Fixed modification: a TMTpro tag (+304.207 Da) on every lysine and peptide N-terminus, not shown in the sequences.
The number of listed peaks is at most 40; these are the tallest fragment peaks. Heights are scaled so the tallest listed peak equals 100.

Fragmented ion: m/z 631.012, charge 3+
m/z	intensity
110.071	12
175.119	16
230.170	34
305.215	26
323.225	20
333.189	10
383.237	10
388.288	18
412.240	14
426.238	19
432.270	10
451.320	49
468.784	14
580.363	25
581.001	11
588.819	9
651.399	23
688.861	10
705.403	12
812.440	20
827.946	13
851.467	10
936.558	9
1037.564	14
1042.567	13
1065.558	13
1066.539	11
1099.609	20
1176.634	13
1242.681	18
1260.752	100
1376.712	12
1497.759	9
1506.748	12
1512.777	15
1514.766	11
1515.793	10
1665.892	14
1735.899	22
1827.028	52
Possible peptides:
1. RNFELM[Oxidation]EAEK, 90%
Modifications: oxidation on M6
Backbone bonds with an ion: 4 of 9
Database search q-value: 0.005
Precursor neutral mass: 1890.014 Da
Residues whose order the peaks leave open: R1-E4, L5-E7
Peak labels:
305.22 whole tag
426.24 b4++
451.32 y1
580.36 y2
651.40 y3
705.40 b3-NH3
851.47 b4
1176.63 b7-CH4SO
1376.71 b9-CH4SO

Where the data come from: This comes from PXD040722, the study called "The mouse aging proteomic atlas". This one is from Mus musculus. Recorded for this sample: strain: C57BL/6J; genotype: wild type; mixed in run: ages 6, 15, 24 and 30 months. Proteolysis: trypsin. Recorded on Orbitrap Fusion Lumos.